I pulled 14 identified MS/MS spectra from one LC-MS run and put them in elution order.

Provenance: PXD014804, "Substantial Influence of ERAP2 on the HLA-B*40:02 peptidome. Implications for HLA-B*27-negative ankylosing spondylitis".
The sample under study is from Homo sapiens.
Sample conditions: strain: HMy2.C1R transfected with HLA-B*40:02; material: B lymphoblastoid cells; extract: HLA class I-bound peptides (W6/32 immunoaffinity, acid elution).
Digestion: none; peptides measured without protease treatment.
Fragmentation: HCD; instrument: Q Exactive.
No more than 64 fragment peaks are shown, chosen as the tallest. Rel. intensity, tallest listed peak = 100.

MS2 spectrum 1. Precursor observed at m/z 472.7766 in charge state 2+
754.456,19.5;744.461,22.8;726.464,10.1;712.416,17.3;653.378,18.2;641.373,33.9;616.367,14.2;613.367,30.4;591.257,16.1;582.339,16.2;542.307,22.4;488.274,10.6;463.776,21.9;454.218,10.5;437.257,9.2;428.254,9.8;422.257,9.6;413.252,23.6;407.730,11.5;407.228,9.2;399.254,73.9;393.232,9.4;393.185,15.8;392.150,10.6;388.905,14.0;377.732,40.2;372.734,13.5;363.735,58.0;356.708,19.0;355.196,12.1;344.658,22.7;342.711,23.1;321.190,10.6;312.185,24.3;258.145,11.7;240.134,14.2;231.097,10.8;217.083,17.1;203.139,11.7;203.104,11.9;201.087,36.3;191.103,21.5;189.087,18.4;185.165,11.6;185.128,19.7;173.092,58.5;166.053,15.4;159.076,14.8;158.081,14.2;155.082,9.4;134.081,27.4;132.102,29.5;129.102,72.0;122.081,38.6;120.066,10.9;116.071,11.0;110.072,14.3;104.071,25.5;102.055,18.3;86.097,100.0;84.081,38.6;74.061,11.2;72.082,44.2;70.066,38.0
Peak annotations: y1 (132.102) | y2 (203.139) | y5 (488.274) | y6 (616.367) | y7 (744.461) | y7^2 (372.734) | y8^2 (437.257) | b2 (201.087) | b8^2 (407.228) | y2-H2O (185.128) | y8-H2O^2 (428.254) | a2 (173.092) | imm. P (70.066) | imm. T (74.061) | imm. K-NH3 (84.081) | imm. L/I (86.097) | imm. E (102.055)
Peptide: AEKKPTSAL (confidence 0.99)

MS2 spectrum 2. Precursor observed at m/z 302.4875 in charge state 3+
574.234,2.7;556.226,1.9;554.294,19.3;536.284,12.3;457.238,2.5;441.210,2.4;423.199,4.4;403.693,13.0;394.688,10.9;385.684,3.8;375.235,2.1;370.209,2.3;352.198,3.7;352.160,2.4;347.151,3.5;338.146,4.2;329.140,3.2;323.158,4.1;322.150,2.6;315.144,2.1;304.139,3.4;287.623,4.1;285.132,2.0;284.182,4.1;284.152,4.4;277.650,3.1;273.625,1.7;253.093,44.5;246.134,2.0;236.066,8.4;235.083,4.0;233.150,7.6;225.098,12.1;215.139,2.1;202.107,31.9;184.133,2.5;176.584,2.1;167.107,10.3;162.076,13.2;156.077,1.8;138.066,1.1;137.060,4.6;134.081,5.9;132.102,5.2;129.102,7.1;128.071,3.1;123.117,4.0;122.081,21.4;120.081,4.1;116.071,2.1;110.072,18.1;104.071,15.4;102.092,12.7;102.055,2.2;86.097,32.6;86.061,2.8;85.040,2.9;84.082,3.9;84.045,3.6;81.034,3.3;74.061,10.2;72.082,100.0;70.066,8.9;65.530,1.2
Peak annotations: y1 (132.102) | y2 (233.150) | y3 (370.209) | y4 (457.238) | y5 (554.294) | y5^2 (277.650) | y7^2 (403.693) | b3 (352.160) | b3^2 (176.584) | y2-H2O (215.139) | y3-H2O (352.198) | y5-H2O (536.284) | y7-H2O^2 (394.688) | SH internal (225.098) | DH internal (253.093) | HPS-H2O internal (304.139) | HPS internal (322.150) | PSHT internal (423.199) | imm. P (70.066) | imm. V (72.082) | imm. T (74.061) | imm. L/I (86.097) | imm. H (110.072)
Peptide: VDHPSHTL (confidence 0.99)

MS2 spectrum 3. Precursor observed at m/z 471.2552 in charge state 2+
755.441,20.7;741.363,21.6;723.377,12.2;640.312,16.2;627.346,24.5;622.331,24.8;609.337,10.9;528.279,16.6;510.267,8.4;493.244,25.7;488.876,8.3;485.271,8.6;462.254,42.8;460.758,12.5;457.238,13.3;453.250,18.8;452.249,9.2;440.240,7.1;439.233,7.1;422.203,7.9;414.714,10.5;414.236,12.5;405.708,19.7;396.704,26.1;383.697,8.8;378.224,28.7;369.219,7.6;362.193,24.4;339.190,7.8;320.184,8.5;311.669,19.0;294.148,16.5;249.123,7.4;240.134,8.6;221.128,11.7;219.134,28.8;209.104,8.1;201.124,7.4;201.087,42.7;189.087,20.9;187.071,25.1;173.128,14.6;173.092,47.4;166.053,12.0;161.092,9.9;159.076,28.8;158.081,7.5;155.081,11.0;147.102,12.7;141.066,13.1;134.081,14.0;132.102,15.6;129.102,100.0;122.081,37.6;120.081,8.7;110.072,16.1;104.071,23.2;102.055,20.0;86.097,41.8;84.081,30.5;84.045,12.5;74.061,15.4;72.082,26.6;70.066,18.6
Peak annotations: y1 (132.102) | y2 (219.134) | y3 (320.184) | y4 (457.238) | y5 (528.279) | y6 (627.346) | y7 (755.441) | y7^2 (378.224) | b2 (187.071) | b4 (414.236) | b5 (485.271) | b6 (622.331) | b6^2 (311.669) | b7 (723.377) | b7^2 (362.193) | b8^2 (405.708) | y2-H2O (201.124) | y4-H2O (439.233) | y5-H2O (510.267) | y6-H2O (609.337) | y7-H2O^2 (369.219) | b8-H2O^2 (396.704) | a2 (159.076) | prec-H2O^2 (462.254) | TS-CO internal (161.092) | TS internal (189.087) | AH internal (209.104) | imm. V (72.082) | imm. T (74.061) | imm. E-H2O (84.045) | imm. K-NH3 (84.081) | imm. L/I (86.097) | imm. E (102.055) | imm. H (110.072)
Peptide: GEKVAHTSL (confidence 0.99)

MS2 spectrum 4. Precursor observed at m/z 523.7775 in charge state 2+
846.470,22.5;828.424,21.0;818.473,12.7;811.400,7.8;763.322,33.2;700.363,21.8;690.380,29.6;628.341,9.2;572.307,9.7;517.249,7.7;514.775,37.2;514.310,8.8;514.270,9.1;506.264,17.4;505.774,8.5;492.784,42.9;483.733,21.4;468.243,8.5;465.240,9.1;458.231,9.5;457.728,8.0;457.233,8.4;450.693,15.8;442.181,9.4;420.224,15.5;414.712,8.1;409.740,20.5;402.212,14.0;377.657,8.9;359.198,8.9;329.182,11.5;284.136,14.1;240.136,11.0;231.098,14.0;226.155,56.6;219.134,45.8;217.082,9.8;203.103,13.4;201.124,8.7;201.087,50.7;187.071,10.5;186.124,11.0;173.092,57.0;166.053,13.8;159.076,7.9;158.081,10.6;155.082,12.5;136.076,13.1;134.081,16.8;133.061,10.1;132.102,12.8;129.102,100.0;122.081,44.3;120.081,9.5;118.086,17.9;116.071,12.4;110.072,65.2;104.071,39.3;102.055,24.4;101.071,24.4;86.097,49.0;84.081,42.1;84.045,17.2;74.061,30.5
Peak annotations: y1 (118.086) | y2 (219.134) | y8 (846.470) | b2 (201.087) | b6 (572.307) | b7 (700.363) | b8 (828.424) | b8^2 (414.712) | b9^2 (465.240) | y2-H2O (201.124) | y3-H2O (329.182) | b8-NH3 (811.400) | a2 (173.092) | prec-H2O^2 (514.775) | imm. T (74.061) | imm. E-H2O (84.045) | imm. K-NH3 (84.081) | imm. Q (101.071) | imm. E (102.055)
Peptide: AEGKSVQQTV (confidence 0.99)

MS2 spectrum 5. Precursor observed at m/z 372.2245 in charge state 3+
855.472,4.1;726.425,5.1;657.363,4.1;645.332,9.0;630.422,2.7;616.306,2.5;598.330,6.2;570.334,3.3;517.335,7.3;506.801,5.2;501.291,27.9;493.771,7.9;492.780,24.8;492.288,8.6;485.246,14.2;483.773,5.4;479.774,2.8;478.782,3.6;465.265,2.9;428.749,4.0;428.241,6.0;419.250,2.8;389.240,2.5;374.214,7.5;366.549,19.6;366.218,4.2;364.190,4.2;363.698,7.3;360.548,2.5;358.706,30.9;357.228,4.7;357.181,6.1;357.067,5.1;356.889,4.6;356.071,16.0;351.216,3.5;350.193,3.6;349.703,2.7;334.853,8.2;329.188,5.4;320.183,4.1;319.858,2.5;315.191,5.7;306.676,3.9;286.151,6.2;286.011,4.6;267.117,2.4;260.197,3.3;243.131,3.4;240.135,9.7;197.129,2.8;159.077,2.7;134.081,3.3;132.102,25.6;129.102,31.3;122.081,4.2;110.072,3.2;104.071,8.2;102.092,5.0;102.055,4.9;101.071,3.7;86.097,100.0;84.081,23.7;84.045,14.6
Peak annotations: y1 (132.102) | y2 (260.197) | y3 (389.240) | y4 (517.335) | y5 (630.422) | y8^2 (479.774) | b2 (286.151) | b3 (357.181) | b4 (485.246) | b4^2 (243.131) | b5 (598.330) | b6 (726.425) | b7 (855.472) | b7^2 (428.241) | b8^2 (492.288) | b8-NH3^2 (483.773) | a3 (329.188) | a5 (570.334) | prec-H2O^3 (366.218) | prec-NH3^3 (366.549) | imm. E-H2O (84.045) | imm. K-NH3 (84.081) | imm. L/I (86.097) | imm. Q (101.071) | imm. E (102.055)
Peptide: REAQIKEKL (confidence 0.99)

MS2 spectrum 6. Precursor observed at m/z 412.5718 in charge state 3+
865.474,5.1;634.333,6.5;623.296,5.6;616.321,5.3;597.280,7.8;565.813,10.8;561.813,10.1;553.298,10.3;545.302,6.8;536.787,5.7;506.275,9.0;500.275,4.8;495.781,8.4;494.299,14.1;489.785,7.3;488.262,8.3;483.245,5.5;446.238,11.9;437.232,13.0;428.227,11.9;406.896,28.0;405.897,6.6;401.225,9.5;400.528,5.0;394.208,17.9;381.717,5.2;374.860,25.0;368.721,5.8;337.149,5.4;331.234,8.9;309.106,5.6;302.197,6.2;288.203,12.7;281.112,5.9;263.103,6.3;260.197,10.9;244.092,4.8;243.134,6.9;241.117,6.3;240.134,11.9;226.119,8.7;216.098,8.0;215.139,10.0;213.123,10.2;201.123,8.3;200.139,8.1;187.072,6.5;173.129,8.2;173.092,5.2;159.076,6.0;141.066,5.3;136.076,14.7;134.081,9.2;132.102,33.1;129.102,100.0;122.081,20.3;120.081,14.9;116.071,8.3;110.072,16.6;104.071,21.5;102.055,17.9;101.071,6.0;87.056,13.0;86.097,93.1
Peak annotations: y1 (132.102) | y2 (260.197) | y3 (331.234) | y4 (494.299) | y6^2 (368.721) | y7 (865.474) | y8^2 (489.785) | b4 (500.275) | y9-H2O^2 (545.302) | b2-H2O (240.134) | b2-NH3 (241.117) | b4-NH3 (483.245) | prec-NH3^3 (406.896) | imm. L/I (86.097) | imm. N (87.056) | imm. E (102.055) | imm. Y (136.076)
Peptide: KELENKYAKL (confidence 0.99)

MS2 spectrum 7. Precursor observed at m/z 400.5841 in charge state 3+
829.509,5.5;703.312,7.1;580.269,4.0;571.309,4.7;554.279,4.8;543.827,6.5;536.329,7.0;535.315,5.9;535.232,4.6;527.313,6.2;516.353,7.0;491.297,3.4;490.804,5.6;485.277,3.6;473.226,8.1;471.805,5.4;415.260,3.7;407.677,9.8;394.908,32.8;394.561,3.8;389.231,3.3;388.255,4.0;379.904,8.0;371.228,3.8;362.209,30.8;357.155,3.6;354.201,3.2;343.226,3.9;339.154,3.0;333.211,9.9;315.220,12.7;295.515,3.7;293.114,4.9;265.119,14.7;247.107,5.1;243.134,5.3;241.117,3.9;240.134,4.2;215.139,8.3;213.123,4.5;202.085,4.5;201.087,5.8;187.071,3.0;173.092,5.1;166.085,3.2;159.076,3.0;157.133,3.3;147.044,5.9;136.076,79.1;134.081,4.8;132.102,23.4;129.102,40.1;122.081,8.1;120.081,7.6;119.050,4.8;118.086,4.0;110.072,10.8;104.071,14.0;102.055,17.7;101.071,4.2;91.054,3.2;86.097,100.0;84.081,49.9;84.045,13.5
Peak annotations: y1 (132.102) | y3 (388.255) | y4 (516.353) | y5^2 (315.220) | y7 (829.509) | y7^2 (415.260) | y8^2 (471.805) | y9^2 (536.329) | b3 (371.228) | b5 (571.309) | y2-NH3 (243.134) | y9-H2O^2 (527.313) | b2-H2O (240.134) | b2-NH3 (241.117) | b3-NH3 (354.201) | b4-NH3^2 (213.123) | b5-NH3 (554.279) | prec-NH3^3 (394.908) | imm. E-H2O (84.045) | imm. K-NH3 (84.081) | imm. L/I (86.097) | imm. Q (101.071) | imm. E (102.055)
Peptide: KEIAELKKQL (confidence 0.99)

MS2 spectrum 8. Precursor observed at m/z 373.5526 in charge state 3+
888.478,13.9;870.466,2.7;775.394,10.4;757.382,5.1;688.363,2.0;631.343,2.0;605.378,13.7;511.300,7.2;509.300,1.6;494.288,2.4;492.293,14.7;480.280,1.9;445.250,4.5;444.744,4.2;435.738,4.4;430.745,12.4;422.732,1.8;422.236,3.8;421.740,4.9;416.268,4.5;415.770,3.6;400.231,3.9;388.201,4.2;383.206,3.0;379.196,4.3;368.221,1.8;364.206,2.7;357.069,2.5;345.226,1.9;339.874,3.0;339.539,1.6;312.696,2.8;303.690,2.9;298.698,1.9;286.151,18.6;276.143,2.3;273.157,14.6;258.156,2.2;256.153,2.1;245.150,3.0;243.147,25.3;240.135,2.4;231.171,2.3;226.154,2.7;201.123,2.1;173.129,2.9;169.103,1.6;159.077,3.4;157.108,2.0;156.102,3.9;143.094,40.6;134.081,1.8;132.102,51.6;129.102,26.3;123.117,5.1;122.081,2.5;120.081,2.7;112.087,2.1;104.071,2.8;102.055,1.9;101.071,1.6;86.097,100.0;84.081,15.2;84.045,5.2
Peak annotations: y1 (132.102) | y2 (231.171) | b7 (688.363) | b8 (775.394) | b8^2 (388.201) | b9 (888.478) | b9^2 (444.744) | b2-H2O (240.135) | b8-H2O (757.382) | b8-H2O^2 (379.196) | b9-H2O (870.466) | b9-H2O^2 (435.738) | SA internal (159.077) | SL-CO internal (173.129) | SL internal (201.123) | KGS internal (273.157) | imm. E-H2O (84.045) | imm. K-NH3 (84.081) | imm. L/I (86.097) | imm. E (102.055) | b9^2 iso1 (445.250)
Peptide: KEKGSSASLVL (confidence 0.90)
Further peaks fit a co-eluting peptide: REPKLFRAV [z=3] - b2 (286.151) | y3 (345.226) | b3 (383.206) | y4 (492.293) | b4 (511.300) | y5 (605.378)

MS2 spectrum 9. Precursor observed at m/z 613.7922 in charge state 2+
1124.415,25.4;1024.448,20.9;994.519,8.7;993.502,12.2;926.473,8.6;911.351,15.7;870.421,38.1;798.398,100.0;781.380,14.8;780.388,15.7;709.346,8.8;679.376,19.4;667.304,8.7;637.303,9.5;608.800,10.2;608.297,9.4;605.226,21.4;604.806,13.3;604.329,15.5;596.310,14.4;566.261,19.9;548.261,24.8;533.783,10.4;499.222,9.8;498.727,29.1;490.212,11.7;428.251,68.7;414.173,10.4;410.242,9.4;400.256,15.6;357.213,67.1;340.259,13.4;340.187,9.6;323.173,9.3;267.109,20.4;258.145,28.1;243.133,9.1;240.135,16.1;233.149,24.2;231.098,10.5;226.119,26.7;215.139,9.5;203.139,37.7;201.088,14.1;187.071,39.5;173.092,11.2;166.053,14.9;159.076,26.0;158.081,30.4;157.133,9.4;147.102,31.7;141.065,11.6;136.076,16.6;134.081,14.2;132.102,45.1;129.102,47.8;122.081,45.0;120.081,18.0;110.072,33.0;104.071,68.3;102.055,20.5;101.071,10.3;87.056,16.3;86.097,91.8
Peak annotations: y1 (132.102) | y2 (203.139) | y9 (926.473) | b2 (187.071) | b9 (911.351) | b10 (1024.448) | a2 (159.076) | imm. L/I (86.097) | imm. N (87.056) | imm. E (102.055) | imm. H (110.072)
Peptide: GENSANSHNIAL (confidence 0.90)

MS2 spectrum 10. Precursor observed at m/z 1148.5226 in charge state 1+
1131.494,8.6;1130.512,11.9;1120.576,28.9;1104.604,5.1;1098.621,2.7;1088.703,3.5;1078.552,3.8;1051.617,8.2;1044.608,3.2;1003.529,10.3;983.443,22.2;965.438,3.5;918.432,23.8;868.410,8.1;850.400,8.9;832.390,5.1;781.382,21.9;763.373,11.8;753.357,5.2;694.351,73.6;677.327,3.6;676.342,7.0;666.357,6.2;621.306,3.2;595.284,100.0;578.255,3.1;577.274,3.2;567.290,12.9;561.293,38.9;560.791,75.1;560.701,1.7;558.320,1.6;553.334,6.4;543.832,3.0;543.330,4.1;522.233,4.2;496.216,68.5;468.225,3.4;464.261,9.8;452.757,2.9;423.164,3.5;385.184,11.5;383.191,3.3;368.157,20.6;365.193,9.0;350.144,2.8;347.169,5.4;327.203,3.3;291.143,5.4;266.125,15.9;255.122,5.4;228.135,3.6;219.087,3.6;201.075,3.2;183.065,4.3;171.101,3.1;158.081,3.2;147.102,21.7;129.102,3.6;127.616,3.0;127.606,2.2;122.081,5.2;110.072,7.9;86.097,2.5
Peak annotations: y8 (918.432) | b3 (368.157) | b4 (496.216) | b5 (595.284) | b6 (694.351) | b7 (781.382) | b8 (868.410) | b9 (983.443) | b5-H2O (577.274) | b5-NH3 (578.255) | b6-H2O (676.342) | b6-NH3 (677.327) | b7-H2O (763.373) | b8-H2O (850.400) | b9-H2O (965.438) | a5 (567.290) | a6 (666.357) | prec-H2O (1130.512) | prec-NH3 (1131.494) | QV internal (228.135) | HQ internal (266.125) | QVV internal (327.203) | HQV internal (365.193) | HQVV internal (464.261) | imm. H (110.072)
Peptide: TEHQVVSSDF (confidence 0.99)

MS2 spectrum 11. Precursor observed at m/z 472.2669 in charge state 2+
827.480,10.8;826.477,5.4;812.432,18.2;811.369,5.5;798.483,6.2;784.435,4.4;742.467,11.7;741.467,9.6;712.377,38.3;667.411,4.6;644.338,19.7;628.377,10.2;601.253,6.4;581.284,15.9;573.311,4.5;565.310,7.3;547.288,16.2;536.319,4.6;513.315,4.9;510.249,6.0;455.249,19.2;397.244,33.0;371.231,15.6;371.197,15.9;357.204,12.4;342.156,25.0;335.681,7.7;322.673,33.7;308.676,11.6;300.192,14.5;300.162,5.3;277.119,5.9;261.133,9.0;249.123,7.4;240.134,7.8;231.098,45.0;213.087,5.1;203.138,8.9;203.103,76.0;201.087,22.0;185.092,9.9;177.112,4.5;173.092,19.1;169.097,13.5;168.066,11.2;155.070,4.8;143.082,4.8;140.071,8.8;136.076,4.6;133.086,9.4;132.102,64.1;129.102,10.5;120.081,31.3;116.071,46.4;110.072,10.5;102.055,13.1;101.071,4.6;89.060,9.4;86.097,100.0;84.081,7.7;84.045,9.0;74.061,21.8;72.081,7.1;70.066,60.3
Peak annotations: y1 (132.102) | y2 (203.138) | y3 (300.192) | y4 (397.244) | y7 (667.411) | b2 (277.119) | b5 (547.288) | b6 (644.338) | b6^2 (322.673) | b7^2 (371.197) | b8 (812.432) | a2 (249.123) | a8 (784.435) | AA internal (143.082) | AP internal (169.097) | AAP internal (240.134) | imm. P (70.066) | imm. E-H2O (84.045) | imm. K-NH3 (84.081) | imm. L/I (86.097) | imm. E (102.055) | imm. F (120.081)
Peptide: FEKAAPPAL (confidence 0.98)
Further peaks fit a co-eluting peptide: TEFGHPAAI [z=2] - b2 (231.098) | y4 (371.231) | y6 (565.310) | y7 (712.377) | b8 (811.369)

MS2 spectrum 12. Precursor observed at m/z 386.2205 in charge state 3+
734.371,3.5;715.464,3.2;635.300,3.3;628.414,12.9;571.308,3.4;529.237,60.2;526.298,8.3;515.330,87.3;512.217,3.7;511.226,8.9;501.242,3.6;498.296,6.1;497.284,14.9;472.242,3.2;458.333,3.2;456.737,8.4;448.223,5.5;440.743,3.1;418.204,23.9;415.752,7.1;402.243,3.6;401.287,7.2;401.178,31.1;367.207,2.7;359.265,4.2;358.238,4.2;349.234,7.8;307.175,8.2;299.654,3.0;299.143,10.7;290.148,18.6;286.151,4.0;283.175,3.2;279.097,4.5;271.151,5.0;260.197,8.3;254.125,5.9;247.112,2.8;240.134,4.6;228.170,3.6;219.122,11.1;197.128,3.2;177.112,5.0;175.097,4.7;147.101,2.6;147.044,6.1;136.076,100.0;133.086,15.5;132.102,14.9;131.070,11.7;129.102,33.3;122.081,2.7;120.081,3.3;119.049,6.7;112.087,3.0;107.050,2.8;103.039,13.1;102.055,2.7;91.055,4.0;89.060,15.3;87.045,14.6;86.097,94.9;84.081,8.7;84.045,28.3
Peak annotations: y1 (132.102) | y3 (401.287) | y4 (515.330) | y5 (628.414) | b2 (286.151) | b3 (401.178) | b4 (529.237) | b7^2 (456.737) | b4-H2O (511.226) | b7-NH3^2 (448.223) | a4 (501.242) | NR internal (271.151) | imm. E-H2O (84.045) | imm. L/I (86.097) | imm. E (102.055) | imm. R-NH3 (112.087)
Peptide: REDQINRLI (confidence 0.99)

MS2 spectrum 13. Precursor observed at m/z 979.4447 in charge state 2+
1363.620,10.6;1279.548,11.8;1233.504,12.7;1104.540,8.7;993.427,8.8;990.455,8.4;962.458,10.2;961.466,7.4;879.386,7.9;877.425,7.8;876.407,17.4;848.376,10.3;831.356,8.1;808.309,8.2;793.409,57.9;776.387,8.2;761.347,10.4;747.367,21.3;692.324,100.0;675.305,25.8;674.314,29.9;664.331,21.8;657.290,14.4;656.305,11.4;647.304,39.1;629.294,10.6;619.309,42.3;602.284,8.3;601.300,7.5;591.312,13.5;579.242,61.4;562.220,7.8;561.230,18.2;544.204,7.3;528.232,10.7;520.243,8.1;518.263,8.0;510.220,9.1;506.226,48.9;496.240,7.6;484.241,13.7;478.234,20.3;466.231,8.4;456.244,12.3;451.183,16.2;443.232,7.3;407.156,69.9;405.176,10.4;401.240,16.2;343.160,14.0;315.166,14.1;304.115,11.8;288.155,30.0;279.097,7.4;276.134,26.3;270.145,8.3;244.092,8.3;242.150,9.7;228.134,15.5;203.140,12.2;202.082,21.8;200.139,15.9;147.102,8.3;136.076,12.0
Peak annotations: y2 (203.140) | b2 (279.097) | b3 (407.156) | b4 (506.226) | b5 (619.309) | b6 (747.367) | b7 (876.407) | b8 (990.455) | b11 (1279.548) | b5-H2O (601.300) | b5-NH3 (602.284) | a4 (478.234) | a5 (591.312) | a8 (962.458) | SNI internal (315.166) | DQV internal (343.160) | DQVL internal (456.244) | imm. Y (136.076)
Peptide: YDQVLQENSSDFQSNIA (confidence 0.99)
Further peaks fit a co-eluting peptide: GEPSLYNSL [z=1] - b5 (484.241) | y4 (496.240) | b6 (647.304) | b7 (761.347) | y7 (793.409) | b8 (848.376)

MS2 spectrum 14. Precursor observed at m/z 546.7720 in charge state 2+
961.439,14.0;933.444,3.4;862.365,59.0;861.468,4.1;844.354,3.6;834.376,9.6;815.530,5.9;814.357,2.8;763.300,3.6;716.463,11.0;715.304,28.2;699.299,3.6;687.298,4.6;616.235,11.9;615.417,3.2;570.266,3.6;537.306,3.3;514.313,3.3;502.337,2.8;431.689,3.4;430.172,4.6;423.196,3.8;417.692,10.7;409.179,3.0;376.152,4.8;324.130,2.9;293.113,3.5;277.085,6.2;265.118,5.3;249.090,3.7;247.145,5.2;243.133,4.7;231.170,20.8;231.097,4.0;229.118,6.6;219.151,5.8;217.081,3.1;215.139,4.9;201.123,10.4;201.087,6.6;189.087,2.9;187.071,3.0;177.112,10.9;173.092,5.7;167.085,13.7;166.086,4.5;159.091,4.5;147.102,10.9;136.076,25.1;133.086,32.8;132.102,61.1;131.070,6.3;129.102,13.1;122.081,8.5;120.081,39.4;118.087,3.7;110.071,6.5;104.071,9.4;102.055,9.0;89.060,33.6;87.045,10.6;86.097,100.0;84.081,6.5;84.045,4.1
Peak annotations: y1 (132.102) | y2 (231.170) | b2 (293.113) | b3 (430.172) | b5 (616.235) | b6 (715.304) | b7 (862.365) | b7^2 (431.689) | b8 (961.439) | b7-H2O (844.354) | a2 (265.118) | a7 (834.376) | a8 (933.444) | GE internal (187.071) | EV-CO internal (201.123) | VF-CO internal (219.151) | EV internal (229.118) | VF internal (247.145) | EHG internal (324.130) | HGEV internal (423.196) | imm. E-H2O (84.045) | imm. L/I (86.097) | imm. E (102.055) | imm. H (110.071) | imm. F (120.081) | imm. Y (136.076)
Peptide: YEHGEVFVL (confidence 0.99)